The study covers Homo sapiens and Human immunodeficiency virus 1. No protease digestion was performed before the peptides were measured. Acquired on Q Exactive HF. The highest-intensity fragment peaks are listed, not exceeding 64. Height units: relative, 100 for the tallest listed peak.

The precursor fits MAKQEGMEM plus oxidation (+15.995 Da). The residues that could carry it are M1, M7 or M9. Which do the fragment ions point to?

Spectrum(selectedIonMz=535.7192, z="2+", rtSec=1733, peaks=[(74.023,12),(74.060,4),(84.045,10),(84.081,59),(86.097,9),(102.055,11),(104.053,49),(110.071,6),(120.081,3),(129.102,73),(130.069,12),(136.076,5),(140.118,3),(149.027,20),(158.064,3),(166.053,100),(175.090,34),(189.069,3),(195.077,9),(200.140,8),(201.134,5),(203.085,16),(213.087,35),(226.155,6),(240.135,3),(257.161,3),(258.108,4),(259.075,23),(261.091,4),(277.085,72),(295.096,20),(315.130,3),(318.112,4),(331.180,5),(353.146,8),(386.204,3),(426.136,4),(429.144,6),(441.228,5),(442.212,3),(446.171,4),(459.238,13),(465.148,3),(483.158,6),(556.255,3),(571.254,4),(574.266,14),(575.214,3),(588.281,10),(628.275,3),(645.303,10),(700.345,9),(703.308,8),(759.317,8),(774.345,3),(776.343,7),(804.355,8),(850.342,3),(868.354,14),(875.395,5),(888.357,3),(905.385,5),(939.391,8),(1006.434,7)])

The position is M9, as in MAKQEGMEM[Oxidation]. Ion(s) y1+ at 166.053, y2+ at 295.096 and b7+ at 776.343: match for M9, no match for M7. The fragment evidence, y1+ at 166.053, b2+ at 203.085 and y2+ at 295.096, agrees with M9 but not with M1.

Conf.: 0.99
Ions assigned: {"166.05": "y1+", "277.09": "y2-H2O+", "84.08": "immonium K-NH3", "104.05": "immonium M", "175.09": "a2+", "295.10": "y2+", "203.09": "b2+", "868.35": "y7+", "459.24": "b4+", "102.06": "immonium E", "588.28": "b5+", "84.05": "immonium E-H2O", "645.30": "b6+", "200.14": "internal AK", "939.39": "y8+", "759.32": "b7-NH3+", "804.36": "y7-CH4SO+", "776.34": "b7+", "483.16": "y4+", "875.40": "y8-CH4SO+", "331.18": "b3+", "441.23": "b4-H2O+", "905.39": "b8+", "318.11": "internal EGM", "571.25": "b5-NH3+", "446.17": "internal QEGM", "258.11": "internal QE", "426.14": "y3+", "261.09": "internal ME", "386.20": "internal KQE", "442.21": "b4-NH3+", "465.15": "y4-H2O+", "628.28": "b6-NH3+", "888.36": "b8-NH3+", "257.16": "internal KQ", "315.13": "internal QEG", "850.34": "y7-H2O+", "189.07": "internal GM"}